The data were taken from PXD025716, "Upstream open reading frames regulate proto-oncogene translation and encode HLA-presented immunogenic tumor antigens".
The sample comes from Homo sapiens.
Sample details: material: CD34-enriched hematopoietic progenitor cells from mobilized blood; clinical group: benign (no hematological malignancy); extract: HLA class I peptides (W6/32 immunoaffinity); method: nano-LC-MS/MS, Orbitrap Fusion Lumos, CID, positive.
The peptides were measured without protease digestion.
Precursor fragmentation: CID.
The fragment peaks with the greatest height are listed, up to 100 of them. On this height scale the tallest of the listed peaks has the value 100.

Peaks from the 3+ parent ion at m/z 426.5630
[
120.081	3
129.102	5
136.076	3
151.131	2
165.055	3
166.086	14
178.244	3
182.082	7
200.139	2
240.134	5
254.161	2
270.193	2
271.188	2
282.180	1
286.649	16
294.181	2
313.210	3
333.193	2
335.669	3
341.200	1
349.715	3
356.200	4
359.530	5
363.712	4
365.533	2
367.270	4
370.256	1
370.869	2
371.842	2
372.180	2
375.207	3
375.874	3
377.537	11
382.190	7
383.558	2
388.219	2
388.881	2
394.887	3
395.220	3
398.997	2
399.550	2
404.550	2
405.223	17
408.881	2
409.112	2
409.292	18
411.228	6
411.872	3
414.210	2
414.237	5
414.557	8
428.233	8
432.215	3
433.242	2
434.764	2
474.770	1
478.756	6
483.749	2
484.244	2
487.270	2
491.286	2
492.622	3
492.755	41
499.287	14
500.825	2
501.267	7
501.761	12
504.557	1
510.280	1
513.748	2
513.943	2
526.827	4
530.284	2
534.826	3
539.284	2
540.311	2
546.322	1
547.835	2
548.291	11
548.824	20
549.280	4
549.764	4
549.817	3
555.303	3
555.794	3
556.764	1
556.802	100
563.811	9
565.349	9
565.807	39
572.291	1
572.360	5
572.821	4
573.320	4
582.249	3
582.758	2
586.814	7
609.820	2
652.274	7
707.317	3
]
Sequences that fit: {"RRHLYEEKF": "high"}
Formula: C58H88N18O15
Theoretical neutral mass: 1276.6677 Da
Precursor error: -0.4 ppm
Backbone bonds with an ion: 6 of 8
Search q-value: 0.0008
Neutral mass: 1276.667 Da
Order taken from the database: H3-L4
Fragment annotation:
y(1): 166.09
y(2): 294.18
b(2): 313.21
b(4)++: 282.18
b(5)++: 363.71
b(6)++: 428.23
b(7)++: 492.76
b(8)++: 556.80
b(3)-NH3: 433.24
b(4)-NH3: 546.32
b(7)-H2O++: 483.75
b(7)-NH3++: 484.24
b(8)-NH3++: 548.29
imm F: 120.08
imm Y: 136.08